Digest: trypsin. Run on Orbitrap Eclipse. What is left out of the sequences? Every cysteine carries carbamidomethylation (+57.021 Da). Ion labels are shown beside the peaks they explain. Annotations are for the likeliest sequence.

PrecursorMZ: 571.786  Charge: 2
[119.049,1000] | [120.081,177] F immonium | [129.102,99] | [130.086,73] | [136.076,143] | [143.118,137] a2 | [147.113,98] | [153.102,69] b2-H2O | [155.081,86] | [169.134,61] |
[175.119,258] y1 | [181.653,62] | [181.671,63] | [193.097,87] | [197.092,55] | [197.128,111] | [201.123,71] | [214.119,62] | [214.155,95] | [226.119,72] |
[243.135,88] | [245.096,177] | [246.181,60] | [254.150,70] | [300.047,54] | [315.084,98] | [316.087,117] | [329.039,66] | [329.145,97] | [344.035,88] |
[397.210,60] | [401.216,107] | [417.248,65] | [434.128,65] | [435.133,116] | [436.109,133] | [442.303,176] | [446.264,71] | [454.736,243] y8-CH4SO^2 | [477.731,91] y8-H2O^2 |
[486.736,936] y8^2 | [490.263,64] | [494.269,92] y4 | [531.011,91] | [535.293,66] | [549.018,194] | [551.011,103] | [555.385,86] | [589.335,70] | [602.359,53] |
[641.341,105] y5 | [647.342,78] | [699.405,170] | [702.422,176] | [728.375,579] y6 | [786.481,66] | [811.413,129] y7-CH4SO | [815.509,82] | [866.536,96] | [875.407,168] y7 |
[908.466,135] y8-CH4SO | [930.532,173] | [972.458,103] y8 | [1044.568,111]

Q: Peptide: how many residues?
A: Number of residues: 10.

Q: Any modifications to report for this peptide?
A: Yes, as follows: oxidation on M4.

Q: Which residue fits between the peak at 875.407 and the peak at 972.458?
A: Subtraction gives 97.051, which matches the residue mass of proline (P) (97.053).

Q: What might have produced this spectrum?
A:
1. GLPM(ox)SFTFAR: confident, 99%
Likely also present: VNDLM(ox)LPVVK, charge 2, m/z 572.33; its peaks: 147.113 (y1), 214.119 (b2), 246.181 (y2), 329.145 (b3), 442.303 (y4), 555.385 (y5), 702.422 (y6), 815.509 (y7), 930.532 (y8)